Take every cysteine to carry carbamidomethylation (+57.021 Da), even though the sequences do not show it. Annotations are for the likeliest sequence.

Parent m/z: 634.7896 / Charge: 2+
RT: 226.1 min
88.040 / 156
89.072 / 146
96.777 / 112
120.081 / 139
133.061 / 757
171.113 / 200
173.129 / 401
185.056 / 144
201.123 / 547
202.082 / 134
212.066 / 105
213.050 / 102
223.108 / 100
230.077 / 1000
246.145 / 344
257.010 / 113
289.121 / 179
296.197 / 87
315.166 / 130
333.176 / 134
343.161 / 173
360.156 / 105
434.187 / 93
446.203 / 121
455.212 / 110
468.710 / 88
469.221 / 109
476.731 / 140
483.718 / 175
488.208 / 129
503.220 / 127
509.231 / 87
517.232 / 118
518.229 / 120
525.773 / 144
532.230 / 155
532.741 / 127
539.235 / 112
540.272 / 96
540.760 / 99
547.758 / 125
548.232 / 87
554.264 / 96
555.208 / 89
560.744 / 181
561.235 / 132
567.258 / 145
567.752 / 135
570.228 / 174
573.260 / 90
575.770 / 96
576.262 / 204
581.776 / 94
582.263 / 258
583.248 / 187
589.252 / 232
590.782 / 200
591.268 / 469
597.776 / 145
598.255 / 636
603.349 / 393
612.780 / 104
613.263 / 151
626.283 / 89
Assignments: nothing assigned
What it could be: unknown

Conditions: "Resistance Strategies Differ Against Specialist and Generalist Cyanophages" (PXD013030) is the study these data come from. Sample conditions: organism: Synechococcus; treatment: cyanophage infection. Enzyme used for proteolysis: trypsin. The instrument in this experiment was Q Exactive; ions were fragmented by HCD.